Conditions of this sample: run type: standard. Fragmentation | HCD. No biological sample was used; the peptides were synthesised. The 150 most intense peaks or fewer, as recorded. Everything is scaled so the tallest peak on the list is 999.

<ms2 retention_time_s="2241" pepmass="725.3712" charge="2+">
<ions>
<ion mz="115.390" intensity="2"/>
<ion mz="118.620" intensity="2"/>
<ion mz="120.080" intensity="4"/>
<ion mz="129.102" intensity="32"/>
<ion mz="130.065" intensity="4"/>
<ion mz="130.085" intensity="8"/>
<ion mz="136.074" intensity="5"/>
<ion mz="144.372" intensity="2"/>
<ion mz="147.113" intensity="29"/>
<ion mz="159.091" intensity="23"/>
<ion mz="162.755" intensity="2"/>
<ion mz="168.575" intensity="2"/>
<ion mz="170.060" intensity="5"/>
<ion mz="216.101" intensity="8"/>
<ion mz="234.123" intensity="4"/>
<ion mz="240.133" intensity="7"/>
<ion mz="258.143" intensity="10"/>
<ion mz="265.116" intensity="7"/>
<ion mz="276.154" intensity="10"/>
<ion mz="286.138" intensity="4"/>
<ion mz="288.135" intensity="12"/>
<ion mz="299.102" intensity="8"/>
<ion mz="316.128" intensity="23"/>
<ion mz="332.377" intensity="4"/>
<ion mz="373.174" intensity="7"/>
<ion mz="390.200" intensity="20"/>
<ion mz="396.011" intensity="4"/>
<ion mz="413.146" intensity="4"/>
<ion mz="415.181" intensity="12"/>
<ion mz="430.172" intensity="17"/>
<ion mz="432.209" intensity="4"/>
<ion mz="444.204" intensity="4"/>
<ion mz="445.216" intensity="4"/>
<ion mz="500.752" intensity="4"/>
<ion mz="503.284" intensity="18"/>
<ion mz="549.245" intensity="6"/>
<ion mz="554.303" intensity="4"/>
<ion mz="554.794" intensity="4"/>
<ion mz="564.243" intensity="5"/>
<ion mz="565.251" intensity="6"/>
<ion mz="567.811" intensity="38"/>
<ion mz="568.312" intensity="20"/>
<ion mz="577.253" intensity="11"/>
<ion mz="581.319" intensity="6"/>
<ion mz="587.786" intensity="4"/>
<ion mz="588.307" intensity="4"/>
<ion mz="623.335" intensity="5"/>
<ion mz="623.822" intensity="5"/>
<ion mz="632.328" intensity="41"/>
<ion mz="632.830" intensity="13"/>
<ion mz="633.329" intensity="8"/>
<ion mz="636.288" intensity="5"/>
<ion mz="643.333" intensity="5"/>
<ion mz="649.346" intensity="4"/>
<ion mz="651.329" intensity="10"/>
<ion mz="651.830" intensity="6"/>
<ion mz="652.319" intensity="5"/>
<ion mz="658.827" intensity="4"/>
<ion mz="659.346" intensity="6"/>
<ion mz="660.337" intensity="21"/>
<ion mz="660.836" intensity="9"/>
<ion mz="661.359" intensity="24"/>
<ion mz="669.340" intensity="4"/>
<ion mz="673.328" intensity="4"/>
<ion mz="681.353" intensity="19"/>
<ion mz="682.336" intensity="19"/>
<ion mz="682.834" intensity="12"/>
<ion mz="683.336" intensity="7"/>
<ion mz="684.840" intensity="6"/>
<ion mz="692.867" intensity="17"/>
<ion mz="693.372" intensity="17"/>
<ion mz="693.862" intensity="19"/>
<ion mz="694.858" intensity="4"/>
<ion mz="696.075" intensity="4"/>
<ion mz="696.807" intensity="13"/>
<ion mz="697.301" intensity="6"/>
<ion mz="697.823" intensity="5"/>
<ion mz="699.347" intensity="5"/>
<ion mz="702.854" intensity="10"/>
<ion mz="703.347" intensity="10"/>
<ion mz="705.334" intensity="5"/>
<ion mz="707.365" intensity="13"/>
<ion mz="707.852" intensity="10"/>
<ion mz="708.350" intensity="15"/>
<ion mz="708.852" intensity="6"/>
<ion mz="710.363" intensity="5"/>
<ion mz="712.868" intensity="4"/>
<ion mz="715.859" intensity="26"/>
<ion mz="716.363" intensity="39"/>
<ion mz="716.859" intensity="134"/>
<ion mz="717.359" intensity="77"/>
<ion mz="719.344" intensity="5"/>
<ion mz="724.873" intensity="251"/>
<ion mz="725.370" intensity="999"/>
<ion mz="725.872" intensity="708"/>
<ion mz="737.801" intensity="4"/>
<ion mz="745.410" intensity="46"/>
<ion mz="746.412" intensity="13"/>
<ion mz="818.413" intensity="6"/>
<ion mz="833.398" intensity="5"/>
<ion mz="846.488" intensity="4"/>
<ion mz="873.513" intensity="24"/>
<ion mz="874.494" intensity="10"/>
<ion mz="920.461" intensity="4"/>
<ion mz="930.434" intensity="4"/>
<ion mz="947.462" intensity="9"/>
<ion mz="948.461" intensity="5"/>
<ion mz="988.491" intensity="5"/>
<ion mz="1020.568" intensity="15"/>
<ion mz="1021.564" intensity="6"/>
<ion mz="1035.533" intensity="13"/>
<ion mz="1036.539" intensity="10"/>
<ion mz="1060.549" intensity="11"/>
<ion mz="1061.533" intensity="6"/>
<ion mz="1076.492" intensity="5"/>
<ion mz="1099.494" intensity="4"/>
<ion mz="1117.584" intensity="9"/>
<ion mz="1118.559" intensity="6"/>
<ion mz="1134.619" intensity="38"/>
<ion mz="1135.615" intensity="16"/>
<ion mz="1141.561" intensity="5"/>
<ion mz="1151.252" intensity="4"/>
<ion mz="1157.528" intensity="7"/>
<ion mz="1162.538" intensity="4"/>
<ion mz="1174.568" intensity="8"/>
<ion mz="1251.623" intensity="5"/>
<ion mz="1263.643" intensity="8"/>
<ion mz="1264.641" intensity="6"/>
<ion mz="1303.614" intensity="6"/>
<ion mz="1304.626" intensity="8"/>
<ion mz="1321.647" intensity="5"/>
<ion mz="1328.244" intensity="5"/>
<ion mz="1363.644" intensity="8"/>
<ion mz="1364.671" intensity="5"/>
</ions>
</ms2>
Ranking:
#1 WENFKLEINEK (prob. 0.99)
Molecular formula: C67H100N16O20; Calculated mass: 1448.7300 Da; Share of listed intensity explained: 74%; Observed mass: 1448.728 Da; Order taken from the database: none
Fragment ions: y1+ = 147.113 | y2+ = 276.154 | y3+ = 390.200 | y4+ = 503.284 | y5+ = 632.328 | y6+ = 745.410 | y7+ = 873.513 | y8+ = 1020.568 | y9+ = 1134.619 | y9++ = 567.811 | y10+ = 1263.643 | b2+ = 316.128 | b3+ = 430.172 | b5+ = 705.334 | b6+ = 818.413 | b7+ = 947.462 | b8+ = 1060.549 | b9+ = 1174.568 | b10+ = 1303.614 | b10++ = 652.319 | y1-H2O+ = 129.102 | y1-NH3+ = 130.085 | y2-H2O+ = 258.143 | y3-NH3+ = 373.174 | y9-NH3+ = 1117.584 | y10-H2O++ = 623.335 | y10-NH3++ = 623.822 | b3-NH3+ = 413.146 | b7-NH3+ = 930.434 | a2+ = 288.135 | p-H2O++ = 716.363 | p-NH3++ = 716.859 | p++ = 725.370 | imm. F = 120.080 | imm. W = 159.091 | y9++ 13C = 568.312 | y5+ 13C = 633.329 | p-NH3++ 13C = 717.359 | p++ 13C = 725.872 | y6+ 13C = 746.412 | b7+ 13C = 948.461 | y8+ 13C = 1021.564 | y9+ 13C = 1135.615 | y10+ 13C = 1264.641 | b10+ 13C = 1304.626